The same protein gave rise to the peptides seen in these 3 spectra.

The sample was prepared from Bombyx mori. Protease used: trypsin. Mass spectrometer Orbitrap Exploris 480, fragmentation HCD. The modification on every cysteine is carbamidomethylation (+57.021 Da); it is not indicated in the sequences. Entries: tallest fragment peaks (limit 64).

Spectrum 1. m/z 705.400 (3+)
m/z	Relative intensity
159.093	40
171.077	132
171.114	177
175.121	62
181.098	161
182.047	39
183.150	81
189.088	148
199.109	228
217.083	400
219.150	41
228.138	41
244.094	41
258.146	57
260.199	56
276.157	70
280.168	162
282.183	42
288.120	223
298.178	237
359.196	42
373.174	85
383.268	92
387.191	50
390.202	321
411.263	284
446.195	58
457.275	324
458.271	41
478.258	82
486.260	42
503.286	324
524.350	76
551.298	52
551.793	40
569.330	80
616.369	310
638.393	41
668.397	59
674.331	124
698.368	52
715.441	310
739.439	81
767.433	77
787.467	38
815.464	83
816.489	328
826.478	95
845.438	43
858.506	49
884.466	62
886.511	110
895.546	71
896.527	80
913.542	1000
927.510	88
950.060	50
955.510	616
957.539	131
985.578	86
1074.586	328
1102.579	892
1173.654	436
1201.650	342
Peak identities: 171.11 int AV | 181.10 int PT-H2O | 189.09 a2 | 199.11 int PT | 217.08 b2 | 228.14 int IN | 244.09 int NE | 258.15 y2-H2O | 276.16 y2 | 280.17 int VPT-H2O | 282.18 int PLA | 288.12 b3 | 298.18 int VPT | 359.20 a4 | 373.17 y3-NH3 | 387.19 b4 | 390.20 y3 | 411.26 int PTVI | 457.28 y8²⁺ | 478.26 b9²⁺ | 486.26 y4-NH3 | 503.29 y4 | 524.35 int PTVII | 551.79 b10²⁺ | 616.37 y5 | 638.39 int PTVIIN | 674.33 b6 | 715.44 y6 | 816.49 y7 | 884.47 b8 | 913.54 y8 | 927.51 a9 | 955.51 b9 | 1074.59 a10 | 1102.58 b10 | 1173.65 a11 | 1201.65 b11
Possible sequences:
1) TDAVMRPLAFVPTVIINEK - 0.99

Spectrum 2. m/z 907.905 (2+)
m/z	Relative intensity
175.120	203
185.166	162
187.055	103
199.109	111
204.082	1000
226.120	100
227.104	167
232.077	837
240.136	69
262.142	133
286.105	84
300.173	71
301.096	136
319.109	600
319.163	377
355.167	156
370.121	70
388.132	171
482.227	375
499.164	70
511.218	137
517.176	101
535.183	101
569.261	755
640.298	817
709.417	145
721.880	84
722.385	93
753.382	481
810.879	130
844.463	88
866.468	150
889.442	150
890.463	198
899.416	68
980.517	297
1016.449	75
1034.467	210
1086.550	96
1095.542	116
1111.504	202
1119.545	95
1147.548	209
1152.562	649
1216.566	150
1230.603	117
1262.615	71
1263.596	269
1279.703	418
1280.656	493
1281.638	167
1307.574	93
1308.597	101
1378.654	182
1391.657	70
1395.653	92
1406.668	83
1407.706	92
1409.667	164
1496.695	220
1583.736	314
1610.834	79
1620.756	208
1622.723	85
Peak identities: 204.08 a2 | 232.08 b2 | 262.14 y2 | 301.10 b3-H2O | 319.11 b3 | 319.16 y3 | 388.13 b4-H2O | 482.23 y4 | 517.18 b5-H2O | 535.18 b5 | 569.26 y5 | 640.30 y6 | 753.38 y7 | 866.47 y8 | 980.52 y9 | 1095.54 y10 | 1152.56 y11 | 1262.62 y12-H2O | 1263.60 y12-NH3 | 1391.66 y13-H2O | 1409.67 y13 | 1496.70 y14 | 1583.74 y15
Possible sequences:
1) CASSEQGDNLLASYGDK - 0.99

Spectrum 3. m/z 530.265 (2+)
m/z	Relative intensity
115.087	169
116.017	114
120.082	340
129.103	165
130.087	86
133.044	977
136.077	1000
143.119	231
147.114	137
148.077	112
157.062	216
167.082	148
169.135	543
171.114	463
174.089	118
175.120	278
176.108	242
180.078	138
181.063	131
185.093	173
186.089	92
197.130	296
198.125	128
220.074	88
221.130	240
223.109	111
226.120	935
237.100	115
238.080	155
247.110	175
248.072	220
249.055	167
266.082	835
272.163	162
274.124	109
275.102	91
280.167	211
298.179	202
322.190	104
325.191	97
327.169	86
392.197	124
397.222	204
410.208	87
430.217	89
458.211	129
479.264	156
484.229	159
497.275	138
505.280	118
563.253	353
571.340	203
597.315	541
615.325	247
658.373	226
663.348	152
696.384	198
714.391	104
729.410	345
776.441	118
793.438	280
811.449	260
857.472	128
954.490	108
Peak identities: 133.04 Imm-C(cam) | 143.12 a2 | 171.11 b2 | 248.07 y2-H2O | 266.08 y2 | 272.16 b3 | 479.26 b5-H2O | 497.28 b5 | 563.25 y5 | 663.35 b7-H2O | 776.44 b8-H2O
Possible sequences:
1) VATPQPSICS - 0.99

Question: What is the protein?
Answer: Lysosomal thiol reductase IP30 (692888, A0A8R2G8H0).

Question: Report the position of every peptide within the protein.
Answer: CASSEQGDNLLASYGDK (180-196), TDAVMRPLAFVPTVIINEK (197-215), VATPQPSICS (235-244).

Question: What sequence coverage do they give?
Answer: 46 of 244 amino acid residues (19%).